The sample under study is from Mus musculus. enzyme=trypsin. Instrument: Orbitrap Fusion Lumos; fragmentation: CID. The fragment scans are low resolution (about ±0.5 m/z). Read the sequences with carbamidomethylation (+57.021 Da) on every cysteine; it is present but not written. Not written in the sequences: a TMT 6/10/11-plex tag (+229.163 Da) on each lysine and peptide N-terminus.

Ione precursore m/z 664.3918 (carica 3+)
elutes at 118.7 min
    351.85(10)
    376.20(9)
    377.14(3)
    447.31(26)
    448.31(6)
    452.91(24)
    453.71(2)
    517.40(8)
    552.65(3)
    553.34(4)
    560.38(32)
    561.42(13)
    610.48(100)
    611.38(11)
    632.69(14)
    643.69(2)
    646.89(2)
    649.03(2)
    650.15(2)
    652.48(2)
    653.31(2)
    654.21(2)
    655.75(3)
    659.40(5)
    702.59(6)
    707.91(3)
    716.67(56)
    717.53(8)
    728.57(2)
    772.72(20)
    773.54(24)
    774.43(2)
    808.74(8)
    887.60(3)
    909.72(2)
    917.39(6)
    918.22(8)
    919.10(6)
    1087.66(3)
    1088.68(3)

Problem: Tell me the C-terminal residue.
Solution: Lysine, written K.

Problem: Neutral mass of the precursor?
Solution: It comes to 1990.154 Da, via (m/z − 1.00728) × 3.

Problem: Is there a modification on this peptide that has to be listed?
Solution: Nope.

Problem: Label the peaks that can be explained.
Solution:
376.20  y1 +K
447.31  y2 +A
560.38  y3 +L
659.40  y4 +V
887.60  y6 +DL
1087.66  y8 +EA
702.59  b2 +KD
351.85  b2++
452.91  b4++ +SD
517.40  b5++ +E
610.48  b7++ +AD
716.67  b9++ +LV
808.74  b11++ +LA
772.72  y5 or b10++
377.14  y1 M+1
448.31  y2 M+1
561.42  y3 M+1

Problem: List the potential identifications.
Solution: KDSDEADLVLAK, 99%

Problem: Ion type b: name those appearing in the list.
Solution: b2, b4, b5, b7, b9 and b11.

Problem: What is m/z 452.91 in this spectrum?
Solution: The peak at m/z 452.91 comes from b4++, that is, the first 4 residues (KDSD), charge 2+.

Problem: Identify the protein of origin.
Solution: Chromobox protein homolog 3 (Cbx3, P23198), residues 143 to 154.

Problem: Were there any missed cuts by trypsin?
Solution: missed=1; after K1.